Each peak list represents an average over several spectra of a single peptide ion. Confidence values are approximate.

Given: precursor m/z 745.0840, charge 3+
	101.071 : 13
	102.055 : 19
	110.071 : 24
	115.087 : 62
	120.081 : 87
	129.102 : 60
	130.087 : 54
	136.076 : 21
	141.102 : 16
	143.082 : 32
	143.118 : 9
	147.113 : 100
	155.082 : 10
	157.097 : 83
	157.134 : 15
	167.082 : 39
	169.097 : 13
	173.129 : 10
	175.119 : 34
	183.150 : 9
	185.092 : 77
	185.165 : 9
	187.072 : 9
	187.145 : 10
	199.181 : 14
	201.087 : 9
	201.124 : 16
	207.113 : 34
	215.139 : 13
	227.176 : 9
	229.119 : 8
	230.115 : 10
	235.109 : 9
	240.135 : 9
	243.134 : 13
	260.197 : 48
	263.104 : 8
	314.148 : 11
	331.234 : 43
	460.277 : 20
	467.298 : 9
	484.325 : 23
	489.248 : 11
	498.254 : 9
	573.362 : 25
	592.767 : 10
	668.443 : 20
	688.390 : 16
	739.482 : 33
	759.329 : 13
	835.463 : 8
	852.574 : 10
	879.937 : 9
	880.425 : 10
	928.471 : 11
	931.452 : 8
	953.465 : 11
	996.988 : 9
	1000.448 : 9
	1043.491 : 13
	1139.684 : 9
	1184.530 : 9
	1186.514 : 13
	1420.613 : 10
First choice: PGGIM[+15.9949]LHSVSVGETLAAIPLVR, 90%
PTMs: oxidation on M5 | Cleavages seen: 8 of 21 | Protein's organism: Escherichia coli
Identified fragments: 102.055 [Imm-E], 110.071 [Imm-H], 155.082 [b2], 175.119 [y1], 467.298 [y4-NH3], 484.325 [y4], 489.248 [b10-H2O++], 498.254 [b10++], 668.443 [y6], 739.482 [y7], 852.574 [y8], 1139.684 [y11]

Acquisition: Sample: Escherichia coli. For these spectra the fragmentation method was HCD.